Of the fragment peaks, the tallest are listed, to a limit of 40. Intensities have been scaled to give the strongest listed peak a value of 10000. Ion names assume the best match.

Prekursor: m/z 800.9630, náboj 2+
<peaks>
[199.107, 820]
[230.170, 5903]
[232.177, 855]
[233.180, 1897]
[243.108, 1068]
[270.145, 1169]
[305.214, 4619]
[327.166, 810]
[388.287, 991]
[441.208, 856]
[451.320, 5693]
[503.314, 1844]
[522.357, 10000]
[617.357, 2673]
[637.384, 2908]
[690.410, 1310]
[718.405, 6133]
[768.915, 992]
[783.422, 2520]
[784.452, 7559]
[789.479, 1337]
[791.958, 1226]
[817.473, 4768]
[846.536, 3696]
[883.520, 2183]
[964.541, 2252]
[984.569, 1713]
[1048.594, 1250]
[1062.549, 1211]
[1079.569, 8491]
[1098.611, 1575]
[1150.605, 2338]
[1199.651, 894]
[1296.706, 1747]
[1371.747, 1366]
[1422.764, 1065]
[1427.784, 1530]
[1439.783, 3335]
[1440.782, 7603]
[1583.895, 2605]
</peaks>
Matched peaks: [(451.32, "y1"), (522.36, "y2"), (637.38, "y3"), (784.45, "y4"), (883.52, "y5"), (984.57, "y6"), (1098.61, "y7"), (1199.65, "y8"), (503.31, "b2"), (617.36, "b3"), (718.41, "b4"), (817.47, "b5"), (964.54, "b6"), (1079.57, "b7"), (1150.61, "b8"), (1062.55, "b7-NH3"), (690.41, "a4"), (789.48, "a5"), (791.96, "precursor-H2O++"), (305.21, "intact tag")]
Matches:
  (+304.21)-PTNTVFDAK(+304.21) (99%)
Modifications: a TMTpro tag on the N-terminus and a TMTpro tag on K9
Explained intensity: 63%
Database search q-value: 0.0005
Source protein: Heat shock cognate 71 kDa protein (Hspa8, P63017)
Protein positions: 63-71
Species: Mus musculus
Observed mass: 1599.911 Da

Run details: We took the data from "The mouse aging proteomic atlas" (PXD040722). Sample from Mus musculus. Recorded for this sample: strain: C57BL/6J; genotype: wild type; mixed in run: ages 6, 15, 24 and 30 months. The digesting enzyme was trypsin. MS/MS acquired on Orbitrap Fusion Lumos.